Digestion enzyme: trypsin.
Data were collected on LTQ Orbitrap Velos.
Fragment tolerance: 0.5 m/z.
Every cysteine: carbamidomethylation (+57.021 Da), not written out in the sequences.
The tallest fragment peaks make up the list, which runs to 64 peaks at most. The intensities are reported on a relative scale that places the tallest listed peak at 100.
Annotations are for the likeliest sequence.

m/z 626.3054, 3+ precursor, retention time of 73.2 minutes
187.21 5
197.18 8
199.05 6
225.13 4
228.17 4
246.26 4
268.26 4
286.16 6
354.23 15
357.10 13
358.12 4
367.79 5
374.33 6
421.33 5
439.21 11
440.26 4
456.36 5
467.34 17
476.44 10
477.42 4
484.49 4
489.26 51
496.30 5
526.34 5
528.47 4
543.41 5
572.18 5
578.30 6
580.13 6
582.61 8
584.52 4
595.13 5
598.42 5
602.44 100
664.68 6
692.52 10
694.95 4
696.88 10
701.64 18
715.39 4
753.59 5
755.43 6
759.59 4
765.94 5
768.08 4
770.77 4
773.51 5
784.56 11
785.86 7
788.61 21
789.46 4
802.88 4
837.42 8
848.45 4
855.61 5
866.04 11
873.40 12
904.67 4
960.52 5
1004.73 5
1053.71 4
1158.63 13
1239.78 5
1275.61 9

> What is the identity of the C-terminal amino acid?
Lysine, symbol K.

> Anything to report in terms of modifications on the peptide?
Nope.

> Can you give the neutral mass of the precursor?
1875.894 Da, found by subtracting 1.00728 from the m/z and multiplying the difference by 3.

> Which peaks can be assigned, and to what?
  225.13 b2-H2O
  246.26 y2
  354.23 b3-H2O
  374.33 y3
  467.34 b4-H2O
  489.26 y4
  602.44 y5
  694.95 b13^2+
  696.88 y13^2+
  701.64 y6
  715.39 b6
  753.59 y14^2+
  784.56 b7-H2O
  788.61 y7
  789.46 y7 M+1
  873.40 b8
  960.52 b9
  1004.73 y9
  1158.63 b11-H2O
  1275.61 b12

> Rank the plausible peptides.
ELEIDDSASESVLDQVK (99%)

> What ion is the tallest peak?
The ion y5 gives the peak at m/z 602.44; it corresponds to the last 5 residues (LDQVK), charge 1+.

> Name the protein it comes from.
Lipid-binding serum glycoprotein N-terminal domain-containing protein (JEQ12_004558, A0A836CWP3), residues 37 to 53; it is shared, with other genes numbering 1.

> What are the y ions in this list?
y2, y3, y4, y5, y6, y7, y9, y13 and y14.

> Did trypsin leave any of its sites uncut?
No missed cleavages.